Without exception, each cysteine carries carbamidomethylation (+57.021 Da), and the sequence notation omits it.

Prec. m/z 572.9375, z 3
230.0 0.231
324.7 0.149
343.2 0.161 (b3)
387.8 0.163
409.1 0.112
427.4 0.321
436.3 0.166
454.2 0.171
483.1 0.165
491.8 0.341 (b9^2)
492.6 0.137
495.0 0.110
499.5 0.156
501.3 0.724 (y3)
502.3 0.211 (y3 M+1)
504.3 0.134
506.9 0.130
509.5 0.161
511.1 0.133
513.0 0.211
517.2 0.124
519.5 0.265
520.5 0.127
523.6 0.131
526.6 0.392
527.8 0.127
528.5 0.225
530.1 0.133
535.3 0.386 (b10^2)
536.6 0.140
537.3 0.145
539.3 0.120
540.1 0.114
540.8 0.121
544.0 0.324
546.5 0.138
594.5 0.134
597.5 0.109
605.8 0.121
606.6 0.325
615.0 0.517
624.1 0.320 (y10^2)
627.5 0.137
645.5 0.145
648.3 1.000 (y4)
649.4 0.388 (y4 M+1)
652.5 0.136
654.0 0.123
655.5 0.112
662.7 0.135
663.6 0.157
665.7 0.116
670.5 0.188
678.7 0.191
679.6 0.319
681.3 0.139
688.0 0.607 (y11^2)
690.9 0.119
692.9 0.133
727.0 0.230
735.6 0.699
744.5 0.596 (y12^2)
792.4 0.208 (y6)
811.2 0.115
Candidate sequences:
1. DNLKPENNGSFYRY, 99%
Molecular formula: C76H109N21O25; Theoretical neutral mass: 1715.7903 Da; Share of listed intensity explained: 34%; Protein match: Uncharacterized oxidoreductase C663.09c (SPCC663.09c, Q7Z9I2); Residues: 233-246; Protein's organism: Schizosaccharomyces pombe; Neutral mass: 1715.791 Da

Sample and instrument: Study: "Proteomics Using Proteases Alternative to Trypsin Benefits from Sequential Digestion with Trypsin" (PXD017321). The sample was obtained from Schizosaccharomyces pombe OY26. Sample conditions: strain: oy26; material: whole cell lysate; extract: in-gel digest with AspN. Protein cleavage by Asp-N. Data were collected with CID fragmentation on LTQ Orbitrap Elite. Fragment tolerance: 0.5 m/z.